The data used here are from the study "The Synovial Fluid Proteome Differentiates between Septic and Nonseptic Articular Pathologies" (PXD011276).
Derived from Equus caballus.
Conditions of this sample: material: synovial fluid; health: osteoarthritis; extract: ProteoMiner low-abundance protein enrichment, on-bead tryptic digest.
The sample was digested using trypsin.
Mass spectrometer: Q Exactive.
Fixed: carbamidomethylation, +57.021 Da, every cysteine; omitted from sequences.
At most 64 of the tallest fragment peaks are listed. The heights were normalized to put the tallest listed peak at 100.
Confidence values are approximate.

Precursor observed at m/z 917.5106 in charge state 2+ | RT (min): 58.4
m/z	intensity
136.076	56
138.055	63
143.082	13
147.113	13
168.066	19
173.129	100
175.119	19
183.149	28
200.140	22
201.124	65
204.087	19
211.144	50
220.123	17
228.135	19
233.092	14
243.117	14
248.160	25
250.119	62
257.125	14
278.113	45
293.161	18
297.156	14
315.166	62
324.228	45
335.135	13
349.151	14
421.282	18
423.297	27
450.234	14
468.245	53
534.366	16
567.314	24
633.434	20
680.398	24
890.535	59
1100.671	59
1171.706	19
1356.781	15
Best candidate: SINYGQAPLPLLVGYTK
Estimated confidence: near certain
Could also be: -
Elemental formula: C86H136N20O24
Bond coverage: 11 of 16
Protein match: Vitamin D-binding protein (GC, F6T0P6)
Position in protein: 178-194
Protein's organism: Equus caballus
Precursor neutral mass: 1833.007 Da
Annotation: 136.076 Imm-Y, 147.113 y1, 173.129 a2, 183.149 PL-28 internal, 200.140 IN-28 internal, 201.124 b2, 211.144 PL internal, 228.135 IN internal, 248.160 y2, 250.119 NY-28 internal, 257.125 GQA internal, 278.113 NY internal, 297.156 b3-18, 315.166 b3, 324.228 LPL internal, 335.135 NYG internal, 349.151 YGQ internal, 421.282 PLPL internal, 423.297 PLLV internal, 450.234 y4-18, 468.245 y4, 534.366 PLPLL internal, 567.314 y5, 633.434 PLPLLV internal, 680.398 y6, 890.535 y8, 1100.671 y10, 1171.706 y11, 1356.781 y13